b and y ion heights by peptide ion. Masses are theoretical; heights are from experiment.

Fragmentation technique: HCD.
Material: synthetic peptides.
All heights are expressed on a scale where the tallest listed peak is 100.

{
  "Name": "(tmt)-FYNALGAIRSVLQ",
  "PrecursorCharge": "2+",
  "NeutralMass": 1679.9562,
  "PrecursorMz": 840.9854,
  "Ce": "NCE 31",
  "m_z": [147.076, 260.160, 377.239, 540.302, 618.359, 654.345, 711.409, 725.382, 767.951, 838.466, 843.505, 956.589, 966.525, 1027.626, 1141.669, 1304.732],
  "relInt": [20, 20, 60, 40, 20, 40, 40, 40, 100, 40, 40, 20, 20, 20, 20, 40],
  "ann": ["y1+", "y2+", "b1+", "b2+", "b9++", "b3+", "b11++", "b4+", "b12++", "b5+", "y8+", "y9+", "b7+", "y10+", "y11+", "y12+"]
}

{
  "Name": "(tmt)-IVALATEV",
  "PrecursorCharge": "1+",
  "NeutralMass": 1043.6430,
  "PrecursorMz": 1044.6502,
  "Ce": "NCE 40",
  "m_z": [343.254, 442.323, 513.360, 626.444, 697.481, 798.529, 927.571],
  "relInt": [67, 61, 100, 61, 37, 11, 7],
  "ann": ["b1+", "b2+", "b3+", "b4+", "b5+", "b6+", "b7+"]
}

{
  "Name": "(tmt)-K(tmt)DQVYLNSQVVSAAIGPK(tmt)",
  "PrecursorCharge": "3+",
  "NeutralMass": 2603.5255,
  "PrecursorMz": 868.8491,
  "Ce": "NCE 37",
  "m_z": [237.168, 351.731, 376.276, 415.760, 465.295, 473.328, 530.350, 546.826, 587.428, 603.368, 643.434, 660.390, 702.455, 703.906, 714.471, 767.935, 785.508, 817.469, 830.514, 867.004, 872.540, 910.520, 929.582, 946.038, 971.609, 981.557, 1070.677, 1092.645, 1198.736, 1205.729, 1285.768, 1319.772, 1399.811, 1406.804, 1534.863, 1633.931],
  "relInt": [2, 24, 22, 15, 22, 49, 100, 46, 4, 32, 36, 46, 15, 39, 26, 72, 16, 40, 9, 14, 35, 7, 16, 2, 23, 3, 7, 15, 1, 10, 2, 9, 1, 4, 3, 1],
  "ann": ["y2++", "b2++", "y1+", "b3++", "b4++", "y2+", "y3+", "b5++", "b1+", "b6++", "y4+", "b7++", "b2+", "b8++", "y5+", "b9++", "y6+", "b10++", "b3+", "b11++", "y7+", "b12++", "b4+", "b13++", "y8+", "b14++", "y9+", "b5+", "y10+", "b6+", "y11+", "b7+", "y12+", "b8+", "b9+", "b10+"]
}

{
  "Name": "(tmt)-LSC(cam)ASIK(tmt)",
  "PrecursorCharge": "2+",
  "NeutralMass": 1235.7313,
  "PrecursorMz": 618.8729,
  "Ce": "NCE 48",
  "m_z": [343.254, 376.276, 430.286, 489.360, 576.392, 590.317, 647.429, 661.354, 748.386, 807.460, 861.470, 894.492],
  "relInt": [77, 100, 41, 26, 27, 40, 14, 31, 36, 7, 4, 14],
  "ann": ["b1+", "y1+", "b2+", "y2+", "y3+", "b3+", "y4+", "b4+", "b5+", "y5+", "b6+", "y6+"]
}

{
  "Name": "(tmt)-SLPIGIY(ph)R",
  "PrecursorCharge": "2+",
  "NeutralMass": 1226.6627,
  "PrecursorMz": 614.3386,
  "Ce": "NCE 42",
  "m_z": [175.119, 317.202, 399.699, 418.149, 430.286, 527.339, 531.233, 588.254, 640.423, 697.445, 701.338, 798.391, 810.529, 911.475],
  "relInt": [54, 100, 3, 9, 81, 10, 4, 29, 16, 45, 6, 49, 8, 7],
  "ann": ["y1+", "b1+", "y6++", "y2+", "b2+", "b3+", "y3+", "y4+", "b4+", "b5+", "y5+", "y6+", "b6+", "y7+"]
}

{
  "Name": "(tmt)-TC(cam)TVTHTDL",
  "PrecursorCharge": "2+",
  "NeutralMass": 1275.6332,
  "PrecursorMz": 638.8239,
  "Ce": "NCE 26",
  "m_z": [132.102, 331.218, 348.177, 465.239, 485.235, 515.763, 573.277, 586.283, 592.296, 691.365, 792.412, 929.471],
  "relInt": [1, 2, 7, 47, 17, 67, 100, 10, 7, 25, 43, 9],
  "ann": ["y1+", "b1+", "y3+", "b6++", "y4+", "b7++", "b8++", "y5+", "b3+", "b4+", "b5+", "b6+"]
}

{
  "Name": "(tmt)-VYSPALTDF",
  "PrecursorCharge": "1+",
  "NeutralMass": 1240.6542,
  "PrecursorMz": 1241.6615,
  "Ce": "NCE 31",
  "m_z": [281.113, 329.239, 382.161, 492.302, 495.245, 579.334, 663.335, 676.387, 747.424, 750.367, 860.508, 913.430, 961.556, 1076.583],
  "relInt": [2, 53, 1, 65, 3, 100, 22, 4, 63, 6, 48, 2, 18, 46],
  "ann": ["y2+", "b1+", "y3+", "b2+", "y4+", "b3+", "y6+", "b4+", "b5+", "y7+", "b6+", "y8+", "b7+", "b8+"]
}

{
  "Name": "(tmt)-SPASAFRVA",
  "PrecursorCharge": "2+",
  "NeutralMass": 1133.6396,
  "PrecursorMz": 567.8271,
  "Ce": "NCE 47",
  "m_z": [189.123, 282.169, 317.202, 345.224, 414.255, 473.769, 485.292, 492.293, 563.330, 572.324, 643.361, 650.362, 721.399, 790.430, 818.452],
  "relInt": [13, 1, 100, 13, 2, 12, 37, 12, 9, 91, 73, 14, 13, 17, 34],
  "ann": ["y2+", "y5++", "b1+", "y3+", "b2+", "b7++", "b3+", "y4+", "y5+", "b4+", "b5+", "y6+", "y7+", "b6+", "y8+"]
}

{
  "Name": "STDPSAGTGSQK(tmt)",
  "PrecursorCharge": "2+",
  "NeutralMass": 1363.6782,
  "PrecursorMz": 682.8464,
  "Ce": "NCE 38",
  "m_z": [189.087, 304.114, 376.276, 401.167, 403.732, 488.199, 504.334, 531.293, 559.236, 591.366, 616.257, 648.388, 717.305, 749.435, 806.457, 877.494, 964.526, 1061.579],
  "relInt": [6, 12, 43, 5, 3, 3, 29, 45, 8, 29, 3, 77, 3, 36, 100, 42, 30, 21],
  "ann": ["b2+", "b3+", "y1+", "b4+", "y6++", "b5+", "y2+", "y9++", "b6+", "y3+", "b7+", "y4+", "b8+", "y5+", "y6+", "y7+", "y8+", "y9+"]
}

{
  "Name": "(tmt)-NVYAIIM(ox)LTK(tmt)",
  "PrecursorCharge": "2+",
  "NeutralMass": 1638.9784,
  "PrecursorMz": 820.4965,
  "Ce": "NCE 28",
  "m_z": [344.213, 376.276, 443.282, 477.323, 590.407, 606.345, 677.382, 737.443, 790.466, 850.527, 903.550, 963.611, 1034.648, 1050.586, 1163.670, 1197.711, 1264.717, 1296.780],
  "relInt": [55, 55, 100, 44, 35, 61, 59, 42, 92, 54, 54, 24, 24, 13, 12, 28, 9, 7],
  "ann": ["b1+", "y1+", "b2+", "y2+", "y3+", "b3+", "b4+", "y4+", "b5+", "y5+", "b6+", "y6+", "y7+", "b7+", "b8+", "y8+", "b9+", "y9+"]
}

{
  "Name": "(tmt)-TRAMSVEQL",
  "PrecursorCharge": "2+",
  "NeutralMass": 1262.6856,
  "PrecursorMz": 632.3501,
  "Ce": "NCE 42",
  "m_z": [132.102, 260.160, 345.202, 388.718, 438.252, 487.319, 502.773, 566.803, 689.397, 776.429, 875.497, 1004.540],
  "relInt": [28, 10, 9, 52, 26, 8, 100, 25, 12, 21, 19, 36],
  "ann": ["y1+", "y2+", "b4++", "b5++", "b6++", "b2+", "b7++", "b8++", "b4+", "b5+", "b6+", "b7+"]
}

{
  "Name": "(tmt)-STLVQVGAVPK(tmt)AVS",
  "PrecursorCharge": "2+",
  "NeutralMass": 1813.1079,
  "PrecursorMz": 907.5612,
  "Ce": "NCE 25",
  "m_z": [317.202, 418.250, 531.334, 630.402, 730.466, 758.461, 769.987, 805.506, 829.534, 855.040, 857.529, 900.572, 914.551, 957.593, 985.588, 1056.661, 1084.656, 1184.720, 1283.788],
  "relInt": [7, 6, 25, 40, 100, 36, 23, 36, 16, 85, 48, 11, 10, 49, 15, 17, 45, 20, 7],
  "ann": ["b1+", "b2+", "b3+", "b4+", "y5+", "b5+", "b11++", "b12++", "y6+", "b13++", "b6+", "y7+", "b7+", "y8+", "b8+", "y9+", "b9+", "y10+", "y11+"]
}

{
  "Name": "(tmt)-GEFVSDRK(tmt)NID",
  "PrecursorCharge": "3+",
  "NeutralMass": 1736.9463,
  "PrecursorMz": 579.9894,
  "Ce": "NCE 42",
  "m_z": [134.045, 247.129, 287.192, 416.234, 437.769, 510.769, 538.799, 563.303, 588.333, 661.867, 662.371, 718.430, 726.388, 746.420, 749.403, 864.430, 874.531, 1020.531, 1076.590, 1175.658],
  "relInt": [3, 4, 15, 67, 59, 14, 5, 100, 7, 19, 47, 20, 9, 5, 10, 31, 3, 6, 5, 3],
  "ann": ["y1+", "y2+", "b1+", "b2+", "y5++", "b7++", "y7++", "b3+", "y8++", "y9++", "b4+", "y4+", "y10++", "b9++", "b5+", "b6+", "y5+", "b7+", "y7+", "y8+"]
}

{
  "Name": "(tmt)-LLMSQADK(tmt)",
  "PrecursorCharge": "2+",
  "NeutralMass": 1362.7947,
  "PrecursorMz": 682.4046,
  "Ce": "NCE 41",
  "m_z": [343.254, 376.276, 456.338, 491.303, 562.340, 587.379, 674.411, 690.398, 777.430, 802.469, 873.507, 908.471, 988.534, 1021.555],
  "relInt": [82, 100, 57, 15, 17, 27, 16, 9, 25, 15, 7, 21, 18, 17],
  "ann": ["b1+", "y1+", "b2+", "y2+", "y3+", "b3+", "b4+", "y4+", "y5+", "b5+", "b6+", "y6+", "b7+", "y7+"]
}